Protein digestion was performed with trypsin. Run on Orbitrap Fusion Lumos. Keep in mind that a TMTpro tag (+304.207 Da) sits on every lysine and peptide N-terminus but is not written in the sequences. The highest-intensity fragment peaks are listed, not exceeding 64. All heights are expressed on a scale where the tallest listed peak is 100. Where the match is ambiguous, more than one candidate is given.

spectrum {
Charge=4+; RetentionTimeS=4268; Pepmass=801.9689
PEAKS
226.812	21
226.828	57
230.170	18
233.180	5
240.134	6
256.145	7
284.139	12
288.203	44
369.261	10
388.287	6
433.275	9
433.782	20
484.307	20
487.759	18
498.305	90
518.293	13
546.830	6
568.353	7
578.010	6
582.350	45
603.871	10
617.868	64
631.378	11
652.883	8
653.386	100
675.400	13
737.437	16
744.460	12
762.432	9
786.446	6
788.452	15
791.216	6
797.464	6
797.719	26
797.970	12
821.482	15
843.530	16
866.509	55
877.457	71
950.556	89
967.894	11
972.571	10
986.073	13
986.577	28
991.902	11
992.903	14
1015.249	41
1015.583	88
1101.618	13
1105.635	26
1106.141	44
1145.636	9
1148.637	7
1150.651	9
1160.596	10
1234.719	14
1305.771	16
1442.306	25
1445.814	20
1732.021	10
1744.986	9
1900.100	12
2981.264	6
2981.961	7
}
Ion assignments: 288.203 y2 +IR | 518.293 y4 +TE | 631.378 y5 +L | 744.460 y6 +L | 843.530 y7 +V | 972.571 y8 +E | 1101.618 y9 +E | 1732.021 y12 +PTK | 866.509 y12(2+) | 578.010 y12(3+) | 1900.100 y14 +PA | 950.556 y14(2+) | 986.073 y15(2+) +A | 1105.635 y18(2+) +PAA | 369.261 b1(2+) +K | 433.782 b2(2+) +E | 498.305 b3(2+) +E | 546.830 b4(2+) +P | 582.350 b5(2+) +A | 1234.719 b6 +A | 617.868 b6(2+) | 1305.771 b7 +A | 653.386 b7(2+) | 737.437 b9(2+) +PA | 797.464 precursor-18(4+) | 797.719 precursor-17(4+) | 240.134 internal-PAA | 797.970 precursor-17(4+)+i | 986.577 y15(2+)+i | 1106.141 y18(2+)+i
Peptide: KEEPAAAPAPTKEEVLLTEIR, probability 99%
Formula: C125[13C]21H245N29[15N]6O43
Theoretical neutral mass: 3203.8587 Da
Precursor mass error: -3.8 ppm
Matched intensity: 58%
Bonds covered: 15 of 20
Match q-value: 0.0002